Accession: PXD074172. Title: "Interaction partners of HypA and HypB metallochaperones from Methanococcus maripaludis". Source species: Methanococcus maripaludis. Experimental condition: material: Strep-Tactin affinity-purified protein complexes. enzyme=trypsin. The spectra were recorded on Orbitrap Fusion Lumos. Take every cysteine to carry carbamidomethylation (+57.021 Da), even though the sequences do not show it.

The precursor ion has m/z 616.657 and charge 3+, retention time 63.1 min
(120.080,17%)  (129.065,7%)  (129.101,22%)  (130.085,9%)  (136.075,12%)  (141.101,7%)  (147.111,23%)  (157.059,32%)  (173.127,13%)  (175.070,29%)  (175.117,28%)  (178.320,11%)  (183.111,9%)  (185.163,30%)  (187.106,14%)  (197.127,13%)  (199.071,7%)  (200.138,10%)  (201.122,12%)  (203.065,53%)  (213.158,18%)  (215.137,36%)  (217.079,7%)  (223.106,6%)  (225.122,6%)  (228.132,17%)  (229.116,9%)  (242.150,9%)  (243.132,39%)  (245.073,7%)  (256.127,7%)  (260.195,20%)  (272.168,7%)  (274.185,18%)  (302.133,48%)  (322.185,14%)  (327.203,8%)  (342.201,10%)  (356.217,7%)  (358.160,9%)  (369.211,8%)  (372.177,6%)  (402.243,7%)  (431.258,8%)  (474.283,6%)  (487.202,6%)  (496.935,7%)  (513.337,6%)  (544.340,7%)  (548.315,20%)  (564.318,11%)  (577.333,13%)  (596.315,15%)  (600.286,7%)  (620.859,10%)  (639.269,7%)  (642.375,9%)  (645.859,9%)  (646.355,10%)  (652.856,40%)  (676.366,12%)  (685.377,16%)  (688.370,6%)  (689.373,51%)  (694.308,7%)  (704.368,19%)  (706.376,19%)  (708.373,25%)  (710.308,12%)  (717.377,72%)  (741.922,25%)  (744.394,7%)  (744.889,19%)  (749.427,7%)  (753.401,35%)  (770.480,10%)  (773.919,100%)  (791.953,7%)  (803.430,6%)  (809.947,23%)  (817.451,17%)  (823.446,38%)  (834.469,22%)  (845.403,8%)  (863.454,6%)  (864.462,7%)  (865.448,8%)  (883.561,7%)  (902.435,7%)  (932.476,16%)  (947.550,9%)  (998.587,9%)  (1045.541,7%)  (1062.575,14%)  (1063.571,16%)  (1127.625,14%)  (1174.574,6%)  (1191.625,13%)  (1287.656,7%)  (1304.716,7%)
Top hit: SDVLELEDLKEGM[Oxidation]ILK (0.50); or SDVLEIEDLKEGM[Oxidation]ILK (0.50)
Peak labels for the leading candidate:
- 129.101: y1-H2O
- 130.085: y1-NH3
- 147.111: y1
- 175.070: a2
- 203.065: b2
- 260.195: y2
- 302.133: b3
- 342.201: VLE internal
- 356.217: LEL internal
- 358.160: LED internal
- 372.177: ELE internal
- 474.283: y8^2
- 487.202: ELED internal
- 513.337: y5-CH4SO
- 564.318: y10-CH4SO^2
- 577.333: y5
- 596.315: y10^2
- 620.859: y11-CH4SO^2
- 642.375: y6-CH4SO
- 652.856: y11^2
- 685.377: y12-CH4SO^2
- 688.370: y6-H2O
- 706.376: y6
- 708.373: y12-H2O^2
- 717.377: y12^2
- 741.922: y13-CH4SO^2
- 773.919: y13^2
- 817.451: y7-NH3
- 823.446: y14^2
- 834.469: y7
- 883.561: y8-CH4SO
- 947.550: y8
- 998.587: y9-CH4SO
- 1062.575: y9
- 1063.571: y9 isotope
- 1127.625: y10-CH4SO
- 1191.625: y10
- 1304.716: y11